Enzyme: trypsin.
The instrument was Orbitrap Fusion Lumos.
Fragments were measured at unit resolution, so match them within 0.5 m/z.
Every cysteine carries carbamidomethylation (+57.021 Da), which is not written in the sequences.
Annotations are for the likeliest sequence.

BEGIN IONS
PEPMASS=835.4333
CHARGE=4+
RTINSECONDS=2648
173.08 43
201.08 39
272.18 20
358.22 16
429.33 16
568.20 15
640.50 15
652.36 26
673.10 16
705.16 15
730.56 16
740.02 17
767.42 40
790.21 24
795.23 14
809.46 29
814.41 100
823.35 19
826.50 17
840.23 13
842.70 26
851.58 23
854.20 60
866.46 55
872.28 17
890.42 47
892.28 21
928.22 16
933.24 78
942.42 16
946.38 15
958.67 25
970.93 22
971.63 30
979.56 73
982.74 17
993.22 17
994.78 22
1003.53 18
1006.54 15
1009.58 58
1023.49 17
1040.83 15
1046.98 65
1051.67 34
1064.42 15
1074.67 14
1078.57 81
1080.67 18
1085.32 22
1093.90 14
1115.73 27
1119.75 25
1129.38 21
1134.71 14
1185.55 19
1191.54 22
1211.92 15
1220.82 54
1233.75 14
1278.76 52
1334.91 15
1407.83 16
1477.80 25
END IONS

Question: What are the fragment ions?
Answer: 173.08 [a2] | 201.08 [b2] | 272.18 [y2] | 429.33 [b4] | 652.36 [y5] | 740.02 [y13^2+] | 767.42 [y6] | 814.41 [y22^3+] | 866.46 [y7] | 890.42 [y24^3+] | 933.24 [y17^2+] | 942.42 [b26^3+] | 970.93 [y26^3+] | 979.56 [y8] | 982.74 [y18^2+] | 1009.58 [y27^3+] | 1023.49 [b28^3+] | 1046.98 [y28^3+] | 1074.67 [b20^2+] | 1078.57 [y9] | 1115.73 [y20^2+] | 1220.82 [y22^2+] | 1278.76 [y11] | 1334.91 [y24^2+] | 1407.83 [y12]

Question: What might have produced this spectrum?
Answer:
1. TVLDLELDPIEHVSDLAAESIVLVDHNEPR, very high, 99%

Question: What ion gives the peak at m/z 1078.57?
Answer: m/z: 1078.57 | Ion: y9 | Description: the last 9 residues (VLVDHNEPR), charge 1+

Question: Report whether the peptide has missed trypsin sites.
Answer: It has none.